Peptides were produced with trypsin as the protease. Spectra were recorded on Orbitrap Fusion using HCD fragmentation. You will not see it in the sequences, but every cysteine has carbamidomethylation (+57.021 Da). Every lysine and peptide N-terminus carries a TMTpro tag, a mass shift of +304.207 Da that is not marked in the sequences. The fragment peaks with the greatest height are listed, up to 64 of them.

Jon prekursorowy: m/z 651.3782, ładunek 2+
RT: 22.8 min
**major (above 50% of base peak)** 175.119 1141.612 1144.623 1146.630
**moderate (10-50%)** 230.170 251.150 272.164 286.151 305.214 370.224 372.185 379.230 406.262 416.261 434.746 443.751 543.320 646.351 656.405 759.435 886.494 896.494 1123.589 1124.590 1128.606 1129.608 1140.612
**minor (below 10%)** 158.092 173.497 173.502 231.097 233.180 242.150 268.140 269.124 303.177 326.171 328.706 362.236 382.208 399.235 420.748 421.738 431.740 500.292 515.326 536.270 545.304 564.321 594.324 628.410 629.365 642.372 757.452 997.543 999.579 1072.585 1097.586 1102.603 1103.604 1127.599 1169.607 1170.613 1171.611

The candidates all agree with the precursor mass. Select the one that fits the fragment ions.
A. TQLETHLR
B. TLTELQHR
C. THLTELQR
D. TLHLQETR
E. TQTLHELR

Select C (THLTELQR). Match counts for b and y ions: 4 for A, 4 for B, 17 for C, 6 for D and 4 for E.

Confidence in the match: very strong
What each peak is: 158.092 = y(1)-NH3; 175.119 = y(1); 231.097 = internal TE; 242.150 = internal LQ; 251.150 = internal HL; 286.151 = y(2)-NH3; 303.177 = y(2); 305.214 = whole tag; 370.224 = b(4)-H2O²⁺; 379.230 = b(4)²⁺; 399.235 = y(3)-NH3; 406.262 = b(1); 416.261 = y(3); 434.746 = b(5)-H2O²⁺; 443.751 = b(5)²⁺; 500.292 = b(6)²⁺; 515.326 = a(2); 543.320 = b(2); 545.304 = y(4); 564.321 = b(7)²⁺; 628.410 = a(3); 642.372 = precursor-H2O²⁺; 646.351 = y(5); 656.405 = b(3); 757.452 = b(4); 759.435 = y(6); 886.494 = b(5); 896.494 = y(7); 999.579 = b(6)